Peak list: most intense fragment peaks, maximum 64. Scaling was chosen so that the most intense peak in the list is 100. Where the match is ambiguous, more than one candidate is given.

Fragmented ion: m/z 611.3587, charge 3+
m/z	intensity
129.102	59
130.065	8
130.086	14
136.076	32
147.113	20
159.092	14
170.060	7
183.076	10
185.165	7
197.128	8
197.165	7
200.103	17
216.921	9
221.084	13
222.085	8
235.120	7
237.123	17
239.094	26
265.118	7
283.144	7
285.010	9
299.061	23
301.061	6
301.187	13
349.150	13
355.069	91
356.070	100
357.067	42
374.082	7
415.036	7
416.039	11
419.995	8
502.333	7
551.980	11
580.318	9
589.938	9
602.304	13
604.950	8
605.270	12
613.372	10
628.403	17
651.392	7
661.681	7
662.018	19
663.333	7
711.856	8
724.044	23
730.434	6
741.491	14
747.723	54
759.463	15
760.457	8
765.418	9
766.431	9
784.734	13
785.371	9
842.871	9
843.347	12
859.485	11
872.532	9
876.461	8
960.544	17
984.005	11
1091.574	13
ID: KIISSVIMTEDIKLNK
Confidence in the match: probable, 90%
PTMs: none
Explained intensity: 18%
Protein match: Eukaryotic translation initiation factor 4 gamma 1 (Eif4g1, Q6NZJ6)
Protein positions: 718-733
Taxon: Mus musculus
Precursor neutral mass: 1831.054 Da
Identified fragments: 129.102 is y1-H2O; 130.086 is y1-NH3; 147.113 is y1; 502.333 is y4; 628.403 is b6; 730.434 is y6; 741.491 is b7; 859.485 is y7; 872.532 is b8; 960.544 is y8; 1091.574 is y9

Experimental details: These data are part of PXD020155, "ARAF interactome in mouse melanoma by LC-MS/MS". Derived from Mus musculus. Enzyme used for proteolysis: trypsin. Precursors were fragmented using HCD; instrument: Q Exactive HF-X.